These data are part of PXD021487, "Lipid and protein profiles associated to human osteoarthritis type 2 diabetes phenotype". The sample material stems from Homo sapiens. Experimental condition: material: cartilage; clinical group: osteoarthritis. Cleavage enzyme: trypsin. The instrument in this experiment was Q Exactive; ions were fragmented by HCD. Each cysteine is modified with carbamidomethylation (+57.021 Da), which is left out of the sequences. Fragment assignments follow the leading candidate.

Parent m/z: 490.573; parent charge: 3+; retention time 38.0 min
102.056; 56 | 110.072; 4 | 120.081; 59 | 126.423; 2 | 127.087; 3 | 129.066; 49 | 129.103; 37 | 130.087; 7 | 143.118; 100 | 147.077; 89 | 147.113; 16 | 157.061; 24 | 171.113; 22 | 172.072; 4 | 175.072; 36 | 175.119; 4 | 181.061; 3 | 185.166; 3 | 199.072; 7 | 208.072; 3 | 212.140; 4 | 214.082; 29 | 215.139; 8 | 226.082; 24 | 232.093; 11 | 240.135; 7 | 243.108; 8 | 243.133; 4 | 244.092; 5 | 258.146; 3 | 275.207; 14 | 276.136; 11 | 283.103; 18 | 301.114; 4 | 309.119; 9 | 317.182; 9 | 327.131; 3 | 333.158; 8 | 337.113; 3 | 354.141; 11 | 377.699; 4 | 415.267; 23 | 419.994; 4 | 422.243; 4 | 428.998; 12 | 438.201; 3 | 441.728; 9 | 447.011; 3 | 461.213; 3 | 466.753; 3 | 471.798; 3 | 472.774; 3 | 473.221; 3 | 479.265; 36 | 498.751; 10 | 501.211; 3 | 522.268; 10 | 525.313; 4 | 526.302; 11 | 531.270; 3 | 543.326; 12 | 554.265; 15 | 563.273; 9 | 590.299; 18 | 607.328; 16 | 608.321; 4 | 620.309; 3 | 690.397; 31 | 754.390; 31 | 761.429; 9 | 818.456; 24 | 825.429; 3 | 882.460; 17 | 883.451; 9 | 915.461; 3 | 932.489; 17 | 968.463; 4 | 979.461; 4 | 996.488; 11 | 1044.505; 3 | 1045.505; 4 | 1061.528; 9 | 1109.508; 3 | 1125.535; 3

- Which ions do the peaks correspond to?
  147.11 = y1 +K, 275.21 = y2 +K, 422.24 = y3 +M[Oxidation], 479.27 = y4 +G, 240.14 = y4 2+, 607.33 = y5 +Q, 754.39 = y6 +F, 377.70 = y6 2+, 825.43 = y7 +A, 441.73 = y8 2+ +G, 996.49 = y9 +N, 498.75 = y9 2+, 1125.54 = y10 +E, 563.27 = y10 2+, 175.07 = b2 +SS, 232.09 = b3 +G, 129.10 = y1-H2O, 130.09 = y1-NH3, 415.27 = y4-CH4SO, 543.33 = y5-CH4SO, 590.30 = y5-NH3, 690.40 = y6-CH4SO, 761.43 = y7-CH4SO, 818.46 = y8-CH4SO, 932.49 = y9-CH4SO, 979.46 = y9-NH3, 466.75 = y9-CH4SO 2+, 531.27 = y10-CH4SO 2+, 554.27 = y10-H2O 2+, 157.06 = b2-H2O, 214.08 = b3-H2O, 147.08 = a2, 129.07 = internal-GA, 143.12 = internal-GI-CO, 171.11 = internal-GI, 172.07 = internal-NG, 215.14 = internal-IE-CO, 226.08 = internal-EN-H2O, 243.11 = internal-NGA, 243.13 = internal-IE, 244.09 = internal-EN, 258.15 = internal-SGI, 276.14 = internal-FQ, 283.10 = internal-ENG-H2O, 301.11 = internal-ENG, 333.16 = internal-FQG, 102.06 = imm(E), 120.08 = imm(F)

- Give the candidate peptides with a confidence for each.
  SSGIENGAFQGM[Oxidation]KK (high)

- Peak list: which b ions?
  b2 and b3.

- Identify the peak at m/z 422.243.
  Assignment for m/z 422.243: y3, i.e. the last 3 residues (MKK), charge 1+.

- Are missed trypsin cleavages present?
  1 altogether: after K13.